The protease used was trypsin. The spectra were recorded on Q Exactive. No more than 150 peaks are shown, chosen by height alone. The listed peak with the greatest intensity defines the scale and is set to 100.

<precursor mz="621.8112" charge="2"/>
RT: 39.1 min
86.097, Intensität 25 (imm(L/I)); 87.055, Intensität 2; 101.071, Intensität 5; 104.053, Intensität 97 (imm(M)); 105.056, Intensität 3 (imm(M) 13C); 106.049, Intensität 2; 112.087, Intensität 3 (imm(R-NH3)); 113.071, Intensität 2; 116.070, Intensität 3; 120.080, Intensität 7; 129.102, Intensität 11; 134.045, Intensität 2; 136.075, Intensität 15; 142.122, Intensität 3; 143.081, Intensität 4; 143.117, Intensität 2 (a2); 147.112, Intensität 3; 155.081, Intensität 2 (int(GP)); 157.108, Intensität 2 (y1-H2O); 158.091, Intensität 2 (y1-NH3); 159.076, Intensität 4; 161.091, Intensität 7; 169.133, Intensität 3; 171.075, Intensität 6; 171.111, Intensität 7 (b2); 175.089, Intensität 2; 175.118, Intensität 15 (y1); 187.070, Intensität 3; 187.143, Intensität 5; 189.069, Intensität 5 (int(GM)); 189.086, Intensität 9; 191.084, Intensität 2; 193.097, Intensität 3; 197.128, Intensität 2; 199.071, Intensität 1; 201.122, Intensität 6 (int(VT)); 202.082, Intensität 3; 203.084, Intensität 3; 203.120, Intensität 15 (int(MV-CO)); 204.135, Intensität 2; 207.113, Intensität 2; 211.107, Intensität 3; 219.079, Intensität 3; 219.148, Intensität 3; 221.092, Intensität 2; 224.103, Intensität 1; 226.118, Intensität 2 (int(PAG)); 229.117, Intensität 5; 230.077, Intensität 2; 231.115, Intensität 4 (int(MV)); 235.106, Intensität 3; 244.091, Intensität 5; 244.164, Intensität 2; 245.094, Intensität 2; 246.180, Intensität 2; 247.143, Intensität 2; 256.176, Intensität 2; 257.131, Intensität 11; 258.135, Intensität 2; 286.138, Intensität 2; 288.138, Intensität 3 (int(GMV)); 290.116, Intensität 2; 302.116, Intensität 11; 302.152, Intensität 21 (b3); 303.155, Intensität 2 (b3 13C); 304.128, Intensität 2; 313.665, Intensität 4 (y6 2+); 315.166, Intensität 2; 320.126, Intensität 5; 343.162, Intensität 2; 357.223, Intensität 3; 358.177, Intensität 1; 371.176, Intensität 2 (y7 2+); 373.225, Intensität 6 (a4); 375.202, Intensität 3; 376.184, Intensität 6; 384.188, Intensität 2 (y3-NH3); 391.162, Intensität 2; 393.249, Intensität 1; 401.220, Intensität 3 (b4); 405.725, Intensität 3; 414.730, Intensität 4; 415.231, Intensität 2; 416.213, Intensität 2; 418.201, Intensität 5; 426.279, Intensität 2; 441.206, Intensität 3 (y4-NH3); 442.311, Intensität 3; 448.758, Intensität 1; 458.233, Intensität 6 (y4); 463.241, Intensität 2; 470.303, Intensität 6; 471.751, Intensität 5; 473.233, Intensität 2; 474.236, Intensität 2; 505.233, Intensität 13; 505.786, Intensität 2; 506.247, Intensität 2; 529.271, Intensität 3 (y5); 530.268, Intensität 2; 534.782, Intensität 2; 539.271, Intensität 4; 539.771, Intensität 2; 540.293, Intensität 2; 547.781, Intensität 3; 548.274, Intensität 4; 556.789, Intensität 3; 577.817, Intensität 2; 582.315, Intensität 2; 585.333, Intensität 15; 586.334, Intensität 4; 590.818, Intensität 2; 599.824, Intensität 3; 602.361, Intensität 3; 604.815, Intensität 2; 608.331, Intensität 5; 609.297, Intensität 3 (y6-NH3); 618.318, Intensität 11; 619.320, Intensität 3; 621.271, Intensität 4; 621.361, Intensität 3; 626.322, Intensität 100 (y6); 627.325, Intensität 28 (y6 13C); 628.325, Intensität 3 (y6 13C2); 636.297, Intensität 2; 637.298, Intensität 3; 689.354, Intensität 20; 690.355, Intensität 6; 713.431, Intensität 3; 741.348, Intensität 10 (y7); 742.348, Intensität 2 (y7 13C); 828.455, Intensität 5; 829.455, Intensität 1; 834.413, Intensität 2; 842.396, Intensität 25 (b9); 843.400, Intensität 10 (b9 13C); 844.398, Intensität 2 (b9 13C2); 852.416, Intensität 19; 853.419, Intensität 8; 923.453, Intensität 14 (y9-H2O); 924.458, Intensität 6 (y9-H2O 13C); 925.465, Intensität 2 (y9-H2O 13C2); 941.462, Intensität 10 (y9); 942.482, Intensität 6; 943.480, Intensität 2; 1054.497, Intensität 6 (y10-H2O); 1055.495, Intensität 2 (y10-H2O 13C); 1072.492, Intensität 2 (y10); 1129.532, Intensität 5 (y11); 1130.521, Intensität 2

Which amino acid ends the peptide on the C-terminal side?
It is arginine (R).

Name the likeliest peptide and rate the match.
* LGMVTDPAGPER [99%]

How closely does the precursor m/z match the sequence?
The expected m/z is 621.8110, making the error +0.3 ppm.

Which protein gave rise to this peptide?
Biopolymer transport protein ExbD (exbD, A0A0K2GGM3), residues 125 to 136.